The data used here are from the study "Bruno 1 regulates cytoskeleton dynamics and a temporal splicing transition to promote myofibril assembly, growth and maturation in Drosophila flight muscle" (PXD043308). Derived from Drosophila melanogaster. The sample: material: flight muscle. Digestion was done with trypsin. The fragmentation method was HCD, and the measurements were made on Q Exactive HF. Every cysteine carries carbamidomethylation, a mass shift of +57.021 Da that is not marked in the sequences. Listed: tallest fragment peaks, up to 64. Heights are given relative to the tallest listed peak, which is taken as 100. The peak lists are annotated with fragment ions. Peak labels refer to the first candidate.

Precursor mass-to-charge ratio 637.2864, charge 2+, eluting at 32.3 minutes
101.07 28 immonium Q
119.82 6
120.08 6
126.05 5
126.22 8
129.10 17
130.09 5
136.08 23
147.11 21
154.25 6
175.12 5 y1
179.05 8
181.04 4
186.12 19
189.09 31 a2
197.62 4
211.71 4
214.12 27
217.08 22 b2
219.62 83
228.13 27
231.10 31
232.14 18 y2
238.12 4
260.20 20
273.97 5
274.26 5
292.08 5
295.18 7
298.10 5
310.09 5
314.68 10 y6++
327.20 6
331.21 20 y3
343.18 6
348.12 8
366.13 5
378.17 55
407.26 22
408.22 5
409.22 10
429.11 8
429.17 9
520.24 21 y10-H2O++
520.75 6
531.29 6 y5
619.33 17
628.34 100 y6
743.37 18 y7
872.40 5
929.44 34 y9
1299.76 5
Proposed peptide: SEQGEDPAEVGR - 99%
Molecular formula: C50H80N16O23
Theoretical neutral mass: 1272.5582 Da
Matched intensity: 37%
Bond coverage: 8 of 11
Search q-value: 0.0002
Order not fixed by the main ion series: S1-E2, G4-E5, A8-E9